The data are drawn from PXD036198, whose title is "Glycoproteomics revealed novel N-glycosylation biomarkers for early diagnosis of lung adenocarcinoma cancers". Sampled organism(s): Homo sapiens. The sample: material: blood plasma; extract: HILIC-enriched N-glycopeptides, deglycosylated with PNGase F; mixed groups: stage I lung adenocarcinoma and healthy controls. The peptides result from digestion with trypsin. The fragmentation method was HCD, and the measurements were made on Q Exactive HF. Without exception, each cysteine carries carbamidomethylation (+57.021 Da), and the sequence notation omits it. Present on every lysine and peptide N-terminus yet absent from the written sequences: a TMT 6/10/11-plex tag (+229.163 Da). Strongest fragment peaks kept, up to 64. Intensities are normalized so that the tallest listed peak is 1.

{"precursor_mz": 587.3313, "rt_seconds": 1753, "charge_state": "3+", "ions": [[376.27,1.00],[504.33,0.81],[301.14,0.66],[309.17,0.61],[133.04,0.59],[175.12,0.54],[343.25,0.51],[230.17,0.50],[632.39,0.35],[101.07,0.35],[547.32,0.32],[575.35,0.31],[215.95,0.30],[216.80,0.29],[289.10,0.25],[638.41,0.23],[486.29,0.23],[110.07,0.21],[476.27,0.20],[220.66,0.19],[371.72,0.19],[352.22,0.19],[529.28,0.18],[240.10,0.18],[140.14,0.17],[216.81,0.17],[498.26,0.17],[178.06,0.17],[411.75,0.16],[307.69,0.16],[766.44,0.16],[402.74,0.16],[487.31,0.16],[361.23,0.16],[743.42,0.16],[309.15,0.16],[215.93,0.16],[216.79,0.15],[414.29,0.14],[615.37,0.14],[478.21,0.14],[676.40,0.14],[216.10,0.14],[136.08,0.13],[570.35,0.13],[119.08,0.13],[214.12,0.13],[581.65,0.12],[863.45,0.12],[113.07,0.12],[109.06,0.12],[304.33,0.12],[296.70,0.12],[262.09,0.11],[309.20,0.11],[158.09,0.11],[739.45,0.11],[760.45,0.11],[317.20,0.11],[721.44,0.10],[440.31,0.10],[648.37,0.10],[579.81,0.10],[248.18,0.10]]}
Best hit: LPPTTTCQQQK (confidence 99%)
Modified residues: only the fixed ones
Chemical formula: C70[13C]8H132N18[15N]2O23S
Theoretical neutral mass: 1758.9704 Da
Precursor error: +0.9 ppm
Intensity explained: 37%
Bond coverage: 8 of 10
Species: Homo sapiens
Stretches of unproven order: P3-T4, T6-C7
Peaks accounted for: {"immonium Q": 101.07, "immonium C(cam)": 133.04, "tag ion": 230.17, "b1": 343.25, "y1": 376.27, "b2": 440.31, "y2-17": 487.31, "internal-PPTTT": 498.26, "y2": 504.33, "y3-17": 615.37, "y3": 632.39, "b4": 638.41, "b5-18": 721.44, "b5": 739.45, "y4-17": 743.42, "y4": 760.45}